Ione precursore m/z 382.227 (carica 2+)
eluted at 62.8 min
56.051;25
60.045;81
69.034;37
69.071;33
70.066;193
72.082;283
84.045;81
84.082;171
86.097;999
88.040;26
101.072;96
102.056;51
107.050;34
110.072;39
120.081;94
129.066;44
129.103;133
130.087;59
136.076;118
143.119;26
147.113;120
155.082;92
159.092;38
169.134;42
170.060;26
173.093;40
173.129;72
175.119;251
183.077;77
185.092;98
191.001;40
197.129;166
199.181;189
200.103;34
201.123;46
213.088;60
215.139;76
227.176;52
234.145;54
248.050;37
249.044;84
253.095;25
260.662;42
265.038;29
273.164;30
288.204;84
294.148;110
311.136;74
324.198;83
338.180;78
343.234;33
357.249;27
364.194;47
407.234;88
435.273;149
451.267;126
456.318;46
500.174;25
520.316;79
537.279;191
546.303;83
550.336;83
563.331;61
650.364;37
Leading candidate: ILAYGAR
Conf.: likely
Other candidates: n/a
Observed mass: 762.439 Da
Peak identities: 175.119 y1 | 537.279 y5 | 650.364 y6 | 227.176 b2 | 199.181 a2 | 86.097 imm L/I | 136.076 imm Y

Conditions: Sample origin: Saccharomyces cerevisiae. Experimental condition: treatment: anti-FLAG pull-down (bait Xrn1-FLAG); extract: SDS-PAGE in-gel tryptic digest. The digestion used trypsin. Instrument and fragmentation method: Q Exactive, HCD.